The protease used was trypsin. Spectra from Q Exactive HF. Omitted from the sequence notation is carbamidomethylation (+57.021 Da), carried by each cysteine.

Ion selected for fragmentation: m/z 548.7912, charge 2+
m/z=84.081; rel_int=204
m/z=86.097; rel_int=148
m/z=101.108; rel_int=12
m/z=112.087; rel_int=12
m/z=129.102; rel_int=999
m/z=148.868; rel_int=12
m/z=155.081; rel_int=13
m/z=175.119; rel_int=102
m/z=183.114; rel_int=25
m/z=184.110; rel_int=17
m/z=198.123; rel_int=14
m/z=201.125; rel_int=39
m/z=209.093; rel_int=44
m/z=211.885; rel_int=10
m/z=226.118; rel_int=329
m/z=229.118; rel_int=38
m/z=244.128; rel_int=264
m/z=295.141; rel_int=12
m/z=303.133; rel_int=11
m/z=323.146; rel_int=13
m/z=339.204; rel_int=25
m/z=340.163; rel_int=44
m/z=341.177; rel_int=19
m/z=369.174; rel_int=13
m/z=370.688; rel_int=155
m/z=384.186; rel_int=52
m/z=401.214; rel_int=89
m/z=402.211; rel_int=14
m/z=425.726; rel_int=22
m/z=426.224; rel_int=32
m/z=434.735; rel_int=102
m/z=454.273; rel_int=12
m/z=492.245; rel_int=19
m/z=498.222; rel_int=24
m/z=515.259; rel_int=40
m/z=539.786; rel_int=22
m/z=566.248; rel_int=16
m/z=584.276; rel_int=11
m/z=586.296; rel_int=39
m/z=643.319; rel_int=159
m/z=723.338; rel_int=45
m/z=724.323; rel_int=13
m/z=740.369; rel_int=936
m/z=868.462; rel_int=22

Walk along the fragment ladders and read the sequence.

The precursor ion at m/z 548.7912 carries charge 2+, so its neutral mass is 1095.568 Da.

y ions in order from the C-terminus, measured from water plus a proton (19.018):
y1 175.119: +156.101 = R
y3 401.214: +226.095 = a gap that may be E + P (this step gives no order)
y4 515.259: +114.045 = N
y5 586.296: +71.037 = A
y6 643.319: +57.023 = G
y7 740.369: +97.050 = P
y8 868.462: +128.093 = K
From the last y ion to the intact peptide (MH+): 228.11 = a gap that may be D + L/I, or E + V, or M + P (this step gives no order)

Together the steps give <gap 228.11>KPGAN<gap 226.095>R, with each open stretch written as its mass.

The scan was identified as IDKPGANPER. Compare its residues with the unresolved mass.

ID weighs 228.111, for the gap of 228.11.
PE weighs 226.095, for the gap of 226.095.
The whole peptide comes to 1095.567 Da, against 1095.568 measured.

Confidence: 99%
Ion assignments:
ion	m/z
imm K-NH3	84.081
imm L/I	86.097
imm K	101.108
imm R-NH3	112.087
int(PG)	155.081
y1	175.119
a2	201.125
int(PGA)	226.118
b2	229.118
int(DK)	244.128
b3-H2O	339.204
int(PGAN)	340.163
y7^2	370.688
y3-NH3	384.186
y3	401.214
y8-H2O^2	425.726
y8-NH3^2	426.224
y8^2	434.735
y9^2	492.245
y4	515.259
prec-H2O^2	539.786
y5	586.296
y6	643.319
y7-NH3	723.338
y7	740.369
y8	868.462